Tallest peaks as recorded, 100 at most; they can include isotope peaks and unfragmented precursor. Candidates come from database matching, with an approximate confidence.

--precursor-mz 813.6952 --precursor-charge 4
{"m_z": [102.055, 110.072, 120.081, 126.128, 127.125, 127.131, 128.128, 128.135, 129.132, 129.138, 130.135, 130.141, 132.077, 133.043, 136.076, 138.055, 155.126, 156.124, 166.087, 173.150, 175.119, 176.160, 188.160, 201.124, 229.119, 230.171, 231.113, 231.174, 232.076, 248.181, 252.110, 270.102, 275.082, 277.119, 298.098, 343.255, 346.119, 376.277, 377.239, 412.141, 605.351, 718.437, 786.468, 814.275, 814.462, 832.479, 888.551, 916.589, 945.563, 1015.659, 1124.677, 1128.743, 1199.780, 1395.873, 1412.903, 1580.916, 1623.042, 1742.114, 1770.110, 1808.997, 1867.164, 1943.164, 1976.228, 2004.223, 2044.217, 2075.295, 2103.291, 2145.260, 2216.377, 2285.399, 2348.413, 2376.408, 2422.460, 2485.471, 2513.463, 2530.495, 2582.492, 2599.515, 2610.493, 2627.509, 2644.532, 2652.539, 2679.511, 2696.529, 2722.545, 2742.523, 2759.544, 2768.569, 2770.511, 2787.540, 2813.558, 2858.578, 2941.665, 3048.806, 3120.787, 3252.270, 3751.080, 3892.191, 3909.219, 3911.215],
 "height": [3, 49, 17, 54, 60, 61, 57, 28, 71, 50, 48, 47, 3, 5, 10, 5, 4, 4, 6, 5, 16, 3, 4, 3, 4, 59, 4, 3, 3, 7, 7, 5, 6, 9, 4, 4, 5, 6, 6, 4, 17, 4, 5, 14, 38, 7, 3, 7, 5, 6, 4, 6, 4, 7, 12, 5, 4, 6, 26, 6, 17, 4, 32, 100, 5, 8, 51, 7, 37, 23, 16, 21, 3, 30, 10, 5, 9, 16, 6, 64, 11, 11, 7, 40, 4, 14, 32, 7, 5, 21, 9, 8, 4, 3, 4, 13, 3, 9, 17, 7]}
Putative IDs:
1. [TMT6plex]-ISK[TMT6plex]EVLAGRPLFPHVLC[Carbamidomethyl]HNC[Carbamidomethyl]AVEF (confidence 99%)
Chemical formula: C142[13C]8H237N37[15N]2O37S2; Theoretical neutral mass: 3250.7513 Da; Matched intensity: 75%; Backbone bonds with an ion: 18 of 23; From protein: Heterogeneous nuclear ribonucleoprotein U (HNRNPU, Q00839); Specificity: one end was not made by the enzyme; Residues whose order the peaks leave open: S2-E4, G8-R9, P10-L11, V22-E23
Annotation: 166.087 -> y1, 343.255 -> b1, 916.589 -> b4, 1015.659 -> b5, 1128.743 -> b6, 1199.780 -> b7, 1412.903 -> b9, 1623.042 -> b11, 1770.110 -> b12, 1867.164 -> b13, 2004.223 -> b14, 2103.291 -> b15, 2216.377 -> b16, 2376.408 -> b17, 2513.463 -> b18, 2627.509 -> b19, 2787.540 -> b20, 2858.578 -> b21, 277.119 -> y2-18, 1395.873 -> b9-17, 2610.493 -> b19-17, 2770.511 -> b20-17, 1742.114 -> a12, 1976.228 -> a14, 2075.295 -> a15, 2348.413 -> a17, 2485.471 -> a18, 2599.515 -> a19, 2759.544 -> a20, 201.124 -> internal-EV-28, 229.119 -> internal-EV, 232.076 -> internal-C[Carbamidomethyl]A, 252.110 -> internal-HN, 270.102 -> internal-C[Carbamidomethyl]H-28, 275.082 -> internal-NC[Carbamidomethyl], 298.098 -> internal-C[Carbamidomethyl]H, 346.119 -> internal-NC[Carbamidomethyl]A, 412.141 -> internal-C[Carbamidomethyl]HN, 102.055 -> E immonium, 110.072 -> H immonium, 120.081 -> F immonium, 133.043 -> C(cam) immonium, 230.171 -> whole tag, 126.128 -> tag reporter, 127.125 -> tag reporter, 127.131 -> tag reporter, 128.128 -> tag reporter, 128.135 -> tag reporter, 129.132 -> tag reporter, 129.138 -> tag reporter, 130.135 -> tag reporter, 130.141 -> tag reporter, 231.174 -> whole tag 13C

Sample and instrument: Sample origin: Homo sapiens. Recorded for this sample: strain: iPSC line with NKX2-1 GFP and SFTPC tdTomato reporters; material: iPSC-derived alveolar epithelial type 2 cells; genotype: doxycycline-inducible KRAS G12D in AAVS1; extract: whole proteome; tmt mix: doxycycline vs vehicle. Protease: trypsin. The instrument in this experiment was Q Exactive HF-X. Fragment peaks have been charge-reduced to 1+ wherever their charge could be determined.